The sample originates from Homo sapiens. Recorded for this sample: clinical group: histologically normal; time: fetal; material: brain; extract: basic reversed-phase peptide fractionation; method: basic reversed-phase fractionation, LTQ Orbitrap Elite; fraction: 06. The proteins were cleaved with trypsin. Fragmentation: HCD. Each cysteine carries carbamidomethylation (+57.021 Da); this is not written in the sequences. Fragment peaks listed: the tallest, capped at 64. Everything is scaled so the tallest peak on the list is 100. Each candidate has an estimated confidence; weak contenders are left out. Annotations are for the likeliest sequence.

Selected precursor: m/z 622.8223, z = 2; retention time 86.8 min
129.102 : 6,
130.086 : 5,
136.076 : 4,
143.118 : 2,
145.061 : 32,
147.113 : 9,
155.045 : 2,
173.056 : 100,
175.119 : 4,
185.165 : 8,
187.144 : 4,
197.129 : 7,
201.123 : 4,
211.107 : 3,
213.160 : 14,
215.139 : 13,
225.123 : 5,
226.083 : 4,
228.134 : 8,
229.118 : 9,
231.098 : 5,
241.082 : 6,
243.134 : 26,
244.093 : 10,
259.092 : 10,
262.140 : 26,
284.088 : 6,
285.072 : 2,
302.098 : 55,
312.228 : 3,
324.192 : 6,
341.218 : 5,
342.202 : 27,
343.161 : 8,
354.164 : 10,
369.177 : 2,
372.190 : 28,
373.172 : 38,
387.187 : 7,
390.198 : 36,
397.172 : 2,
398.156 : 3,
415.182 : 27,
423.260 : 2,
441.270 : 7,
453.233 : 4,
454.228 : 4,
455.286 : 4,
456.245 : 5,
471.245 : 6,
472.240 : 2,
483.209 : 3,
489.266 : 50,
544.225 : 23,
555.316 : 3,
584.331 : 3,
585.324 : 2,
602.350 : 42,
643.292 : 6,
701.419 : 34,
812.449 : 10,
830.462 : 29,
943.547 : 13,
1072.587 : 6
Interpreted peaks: y1 = 147.113, y2 = 262.140, y3 = 390.198, y4 = 489.266, y5 = 602.350, y6 = 701.419, y7 = 830.462, y8 = 943.547, y9 = 1072.587, b1 = 173.056, b2 = 302.098, b3 = 415.182, b4 = 544.225, b5 = 643.292, y1-H2O = 129.102, y1-NH3 = 130.086, y3-H2O = 372.190, y3-NH3 = 373.172, y4-NH3 = 472.240, y5-NH3 = 585.324, y7-H2O = 812.449, b2-H2O = 284.088, b3-H2O = 397.172, a1 = 145.061, a3 = 387.187, int VL-CO = 185.165, int EV-CO = 201.123, int EV-H2O = 211.107, int VL = 213.160, int EL-CO = 215.139, int EL-H2O = 225.123, int VQ = 228.134, int EV = 229.118, int EL = 243.134, int QD = 244.093, int VLV = 312.228, int LEV-H2O = 324.192, int LVQ = 341.218, int LEV = 342.202, int VQD = 343.161, int EVLV = 441.270, int LEVL = 455.286, int LVQD = 456.245, int ELEV = 471.245
Hits:
  (carb)-EELEVLVQDK	99%
Modifications: carbamylation on the N-terminus | Calculated mass: 1243.6296 Da | Precursor error: +0.4 ppm | Matched intensity: 90% | Bond coverage: 9 of 9 | Protein match: Dihydropyrimidinase-related protein 1 (CRMP1, Q14194) | Position in protein: 150-159 | Observed mass: 1243.630 Da